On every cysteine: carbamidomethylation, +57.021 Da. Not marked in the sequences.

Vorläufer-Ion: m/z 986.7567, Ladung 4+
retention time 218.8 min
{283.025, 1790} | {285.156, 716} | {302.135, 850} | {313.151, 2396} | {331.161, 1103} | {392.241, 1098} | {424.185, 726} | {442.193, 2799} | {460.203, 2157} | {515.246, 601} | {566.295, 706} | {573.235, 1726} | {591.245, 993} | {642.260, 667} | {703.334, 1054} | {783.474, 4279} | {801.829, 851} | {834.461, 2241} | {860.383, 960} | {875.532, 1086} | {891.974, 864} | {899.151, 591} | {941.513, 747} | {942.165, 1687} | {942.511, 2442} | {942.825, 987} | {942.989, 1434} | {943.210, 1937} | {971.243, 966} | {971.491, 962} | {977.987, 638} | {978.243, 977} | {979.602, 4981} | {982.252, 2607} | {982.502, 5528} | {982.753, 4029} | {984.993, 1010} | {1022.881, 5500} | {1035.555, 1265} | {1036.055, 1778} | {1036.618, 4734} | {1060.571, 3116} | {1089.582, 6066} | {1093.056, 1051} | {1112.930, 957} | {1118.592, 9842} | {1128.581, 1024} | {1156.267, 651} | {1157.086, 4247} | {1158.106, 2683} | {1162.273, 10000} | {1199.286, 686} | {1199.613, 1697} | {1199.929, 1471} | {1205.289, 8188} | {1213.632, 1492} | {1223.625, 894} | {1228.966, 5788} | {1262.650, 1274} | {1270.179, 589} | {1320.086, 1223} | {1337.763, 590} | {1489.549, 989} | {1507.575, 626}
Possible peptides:
1. TGTAEMSSILEERILGADTSVDLEETGRVLSIGD[Dehydrated]GIAR (0.35)
2. TGTAEMSSILEERILGADTSVDLEETGRVLS[Dehydrated]IGDGIAR (0.10)
3. TGTAEMSSILEERILGADTSVDLEET[Dehydrated]GRVLSIGDGIAR (0.10)
4. TGTAEMSSILEERILGADTSVDLE[Dehydrated]ETGRVLSIGDGIAR (0.10)
Measured neutral mass: 3942.998 Da
Peak assignments (top candidate):
1162.273  y33+++
1118.592  y32+++
1205.289  y34+++
1089.582  y31+++
1228.966  y35+++
982.502  prec-NH3++++
1022.881  y29+++
1157.086  y23++
982.753  prec-NH3++++ M+1
1060.571  y30+++
442.193  b5-H2O
982.252  prec-H2O++++
313.151  b4-H2O
834.461  y16++
460.203  b5
1036.055  y20++ M+1
573.235  b6-H2O
942.165  y27+++
1213.632  y24++
1262.650  y36+++
1035.555  y20++
331.161  b4
703.334  b13++
1093.056  y21++
1128.581  y22++
591.245  b6
860.383  b9-H2O
891.974  y17++
302.135  int. TAE
941.513  y18++
899.151  y26+++
1270.179  y25++

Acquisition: Sample: Mus musculus. Proteins extracted in 4% SDS, acetone precipitated, reduced/alkylated, LysC/trypsin digested, SDB-RPS StageTip desalted; Easy nLC 1000 with 50 cm C18 column, 240 min gradient, Q Exactive Plus DDA top10 HCD; MaxQuant LFQ. The sample: material: primary hepatocytes; genotype: liver-specific Cluh knockout. The peptides result from digestion with trypsin. The experiment used HCD for fragmentation.